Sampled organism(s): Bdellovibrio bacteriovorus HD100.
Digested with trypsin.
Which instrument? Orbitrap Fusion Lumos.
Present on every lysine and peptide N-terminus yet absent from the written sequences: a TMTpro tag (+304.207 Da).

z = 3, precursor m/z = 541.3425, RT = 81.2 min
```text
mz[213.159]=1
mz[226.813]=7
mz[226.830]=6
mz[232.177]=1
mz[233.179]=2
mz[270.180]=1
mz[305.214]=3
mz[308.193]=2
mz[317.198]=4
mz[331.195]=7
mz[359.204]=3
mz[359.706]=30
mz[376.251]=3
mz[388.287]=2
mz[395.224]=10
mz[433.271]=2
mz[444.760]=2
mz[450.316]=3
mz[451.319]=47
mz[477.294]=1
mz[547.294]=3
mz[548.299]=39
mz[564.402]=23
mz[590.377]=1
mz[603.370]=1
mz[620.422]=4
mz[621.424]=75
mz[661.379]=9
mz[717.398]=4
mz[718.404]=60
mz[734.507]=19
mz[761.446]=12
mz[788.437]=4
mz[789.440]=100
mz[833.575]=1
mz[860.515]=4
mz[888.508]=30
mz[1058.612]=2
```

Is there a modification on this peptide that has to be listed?
No, none.

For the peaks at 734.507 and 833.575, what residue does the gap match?
The gap equals 99.068 and corresponds to valine (V), which has a residue mass of 99.068.

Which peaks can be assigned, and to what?
451.319	y1 +K
564.402	y2 +L
621.424	y3 +G
734.507	y4 +I
833.575	y5 +V
376.251	b1 +A
433.271	b2 +G
548.299	b3 +D
661.379	b4 +I
718.404	b5 +G
789.440	b6 +A
888.508	b7 +V
1058.612	b9 +IG
761.446	a6
860.515	a7
213.159	int. VI
270.180	int. VIG
305.214	cleaved tag

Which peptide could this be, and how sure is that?
AGDIGAVIGLK
Confidence: 0.99

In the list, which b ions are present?
b1, b2, b3, b4, b5, b6, b7 and b9.

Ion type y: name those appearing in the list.
y1, y2, y3, y4 and y5.

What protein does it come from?
Elongation factor G 1 (fusA1, Q6MJ13), residues 377 to 387.

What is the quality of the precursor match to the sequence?
By calculation the m/z is 541.3426, which means an error of -0.2 ppm.